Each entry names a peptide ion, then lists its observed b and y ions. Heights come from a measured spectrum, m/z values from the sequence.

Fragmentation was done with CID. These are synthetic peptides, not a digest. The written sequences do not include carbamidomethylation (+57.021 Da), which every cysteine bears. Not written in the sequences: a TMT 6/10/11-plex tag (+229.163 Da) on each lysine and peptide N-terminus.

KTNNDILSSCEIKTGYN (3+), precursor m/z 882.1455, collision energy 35
[458.784 555] <b4^2>,
[516.298 7778] <b5^2>,
[572.840 2964] <b6^2>,
[587.428 741] <b1>,
[629.382 3889] <b7^2>,
[650.824 185] <y9^2>,
[672.898 2407] <b8^2>,
[694.340 555] <y10^2>,
[716.414 1482] <b9^2>,
[750.882 10000] <y11^2>,
[796.429 926] <b10^2>,
[802.519 555] <b3>,
[807.424 370] <y12^2>,
[811.451 2037] <y5>,
[860.951 3518] <b11^2>,
[864.937 1482] <y13^2>,
[916.562 370] <b4>,
[917.493 2037] <b12^2>,
[924.535 741] <y6>,
[1031.589 1111] <b5>,
[1053.578 555] <y7>,
[1096.122 2037] <b13^2>,
[1144.673 370] <b6>,
[1146.646 185] <b14^2>,
[1175.156 370] <b15^2>,
[1213.608 555] <y8>,
[1257.757 555] <b7>,
[1300.641 741] <y9>,
[1344.789 185] <b8>,
[1387.672 926] <y10>,
[1431.821 370] <b9>,
[1500.757 370] <y11>,
[1613.841 370] <y12>

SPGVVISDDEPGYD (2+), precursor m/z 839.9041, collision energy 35
[297.108 400] <y2>,
[317.202 700] <b1>,
[354.130 100] <y3>,
[451.182 5498] <y4>,
[471.276 200] <b3>,
[570.345 1100] <b4>,
[580.225 400] <y5>,
[669.413 1300] <b5>,
[695.252 400] <y6>,
[782.497 6001] <b6>,
[810.279 1100] <y7>,
[869.529 600] <b7>,
[897.311 2200] <y8>,
[984.556 400] <b8>,
[1010.395 700] <y9>,
[1099.583 500] <b9>,
[1109.463 700] <y10>,
[1208.532 100] <y11>,
[1228.626 10000] <b10>,
[1362.606 500] <y13>,
[1382.700 400] <b12>

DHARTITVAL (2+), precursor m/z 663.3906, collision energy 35
[203.139 100] <y2>,
[345.197 3899] <b1>,
[405.725 300] <b5^2>,
[462.267 800] <b6^2>,
[482.256 1000] <b2>,
[491.296 1200] <y9^2>,
[512.790 3701] <b7^2>,
[553.293 2600] <b3>,
[562.325 9102] <b8^2>,
[597.843 10000] <b9^2>,
[709.394 300] <b4>,
[773.488 400] <y7>,
[844.525 800] <y8>,
[923.526 300] <b6>,
[981.584 5098] <y9>,
[1024.574 400] <b7>,
[1123.642 400] <b8>,
[1194.679 200] <b9>

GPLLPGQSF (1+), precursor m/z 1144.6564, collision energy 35
[384.244 200] <b2>,
[497.328 3201] <b3>,
[535.251 1000] <y5>,
[610.413 10000] <b4>,
[648.335 300] <y6>,
[707.465 100] <b5>,
[764.487 400] <b6>,
[858.472 600] <y8>,
[892.545 2000] <b7>,
[979.577 1801] <b8>

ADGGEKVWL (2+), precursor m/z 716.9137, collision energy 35
[301.207 500] <b1>,
[318.181 700] <y2>,
[416.234 2700] <b2>,
[417.250 500] <y3>,
[473.256 300] <b3>,
[509.300 2400] <y7^2>,
[530.277 200] <b4>,
[558.327 3201] <b7^2>,
[566.814 3000] <y8^2>,
[651.366 10000] <b8^2>,
[659.320 1700] <b5>,
[774.508 800] <y4>,
[903.550 200] <y5>,
[960.572 300] <y6>,
[1016.578 100] <b6>,
[1017.593 2600] <y7>,
[1115.646 2200] <b7>,
[1132.620 500] <y8>

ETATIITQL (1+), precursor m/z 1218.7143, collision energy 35
[359.213 300] <b1>,
[460.260 700] <b2>,
[531.298 1300] <b3>,
[632.345 3899] <b4>,
[745.429 7500] <b5>,
[858.513 10000] <b6>,
[860.509 100] <y8>,
[959.561 4099] <b7>,
[1087.620 4900] <b8>

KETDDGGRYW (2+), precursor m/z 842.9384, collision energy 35
[368.160 200] <y2>,
[434.683 200] <y7^2>,
[524.262 800] <y3>,
[581.283 300] <y4>,
[587.428 700] <b1>,
[638.305 10000] <y5>,
[659.362 2500] <b8^2>,
[716.471 1000] <b2>,
[740.893 1400] <b9^2>,
[753.331 5098] <y6>,
[817.518 300] <b3>,
[868.358 100] <y7>,
[932.545 6001] <b4>,
[969.406 800] <y8>,
[1047.572 8599] <b5>,
[1098.449 400] <y9>,
[1161.615 100] <b7>

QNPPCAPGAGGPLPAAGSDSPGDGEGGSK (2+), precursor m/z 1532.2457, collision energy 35
[463.308 200] <y2>,
[472.272 1100] <b2>,
[520.329 200] <y3>,
[569.324 400] <b3>,
[577.351 1500] <y4>,
[706.393 200] <y5>,
[763.415 10000] <y6>,
[809.381 100] <y16^2>,
[826.408 1400] <b5>,
[878.442 700] <y7>,
[897.445 3701] <b6>,
[935.463 1400] <y8>,
[994.498 100] <b7>,
[1032.516 3101] <y9>,
[1051.519 500] <b8>,
[1084.027 700] <y23^2>,
[1119.548 9399] <y10>,
[1122.556 1801] <b9>,
[1179.578 1100] <b10>,
[1199.561 100] <y25^2>,
[1234.575 700] <y11>,
[1236.599 1100] <b11>,
[1248.087 200] <y26^2>,
[1296.614 5400] <y27^2>,
[1321.607 600] <y12>,
[1333.652 200] <b12>,
[1353.635 300] <y28^2>,
[1378.628 2000] <y13>,
[1446.736 4099] <b13>,
[1449.666 1801] <y14>,
[1614.826 1000] <b15>,
[1617.755 4399] <y16>,
[1685.863 1100] <b16>,
[1742.885 500] <b17>,
[1827.892 700] <y18>,
[1829.917 1500] <b18>,
[1884.914 800] <y19>,
[1941.935 1400] <y20>,
[1944.943 4500] <b19>

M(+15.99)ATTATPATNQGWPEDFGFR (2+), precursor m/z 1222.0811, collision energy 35
[526.277 8125] <y4>,
[641.304 1875] <y5>,
[721.375 1875] <b5>,
[822.423 3125] <b6>,
[867.400 8125] <y7>,
[1053.479 1250] <y8>,
[1110.500 1875] <y9>,
[1333.662 625] <b11>,
[1352.602 1250] <y11>,
[1453.650 1250] <y12>,
[1576.763 2500] <b13>,
[1621.739 10000] <y14>,
[1722.787 2500] <y15>,
[1793.824 1250] <y16>,
[1894.872 1250] <y17>,
[1917.885 1875] <b16>,
[1995.920 625] <y18>